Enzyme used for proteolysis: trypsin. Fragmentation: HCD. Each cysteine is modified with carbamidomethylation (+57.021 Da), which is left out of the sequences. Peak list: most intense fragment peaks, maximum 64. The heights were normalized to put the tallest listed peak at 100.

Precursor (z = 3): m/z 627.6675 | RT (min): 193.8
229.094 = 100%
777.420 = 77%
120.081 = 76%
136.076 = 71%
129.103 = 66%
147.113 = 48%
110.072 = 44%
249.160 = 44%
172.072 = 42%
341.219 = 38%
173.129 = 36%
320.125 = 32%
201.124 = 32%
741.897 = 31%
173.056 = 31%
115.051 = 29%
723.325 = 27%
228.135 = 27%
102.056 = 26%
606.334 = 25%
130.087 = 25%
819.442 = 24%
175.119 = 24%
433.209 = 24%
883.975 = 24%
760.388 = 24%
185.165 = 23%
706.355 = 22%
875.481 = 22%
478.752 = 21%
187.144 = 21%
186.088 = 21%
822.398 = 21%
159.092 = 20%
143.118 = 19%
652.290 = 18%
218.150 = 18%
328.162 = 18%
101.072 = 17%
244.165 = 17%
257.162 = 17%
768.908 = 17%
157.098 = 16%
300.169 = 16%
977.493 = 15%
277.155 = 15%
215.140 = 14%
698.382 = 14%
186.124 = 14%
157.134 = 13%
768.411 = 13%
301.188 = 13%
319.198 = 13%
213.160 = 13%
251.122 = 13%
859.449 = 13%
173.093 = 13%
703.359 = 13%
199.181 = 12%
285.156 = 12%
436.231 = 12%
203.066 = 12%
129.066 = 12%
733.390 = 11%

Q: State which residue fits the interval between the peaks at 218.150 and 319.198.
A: Gap: 101.048 | Match: threonine (T) | Residue mass: 101.048

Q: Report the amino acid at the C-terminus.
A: Lysine, symbol K.

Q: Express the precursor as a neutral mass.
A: In daltons, 1879.981, from (m/z − 1.00728) × 3.

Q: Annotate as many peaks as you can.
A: [(110.07, "Imm-H"), (115.05, "b1"), (129.10, "y1-H2O"), (130.09, "y1-NH3"), (147.11, "y1"), (172.07, "b2"), (201.12, "y2-NH3"), (218.15, "y2"), (228.14, "internal GVA"), (229.09, "b3"), (285.16, "internal GLN"), (300.17, "a4"), (301.19, "y3-H2O"), (319.20, "y3"), (328.16, "b4"), (698.38, "y13^2+"), (733.39, "y14-NH3^2+"), (741.90, "y14^2+"), (768.41, "y15-H2O^2+"), (768.91, "y15-NH3^2+"), (777.42, "y15^2+"), (875.48, "y8"), (883.98, "y18^2+")]

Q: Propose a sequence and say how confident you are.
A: [+43.0058]-AGGVASGLNHVLTNDLTAK
ID confidence: confident, 99%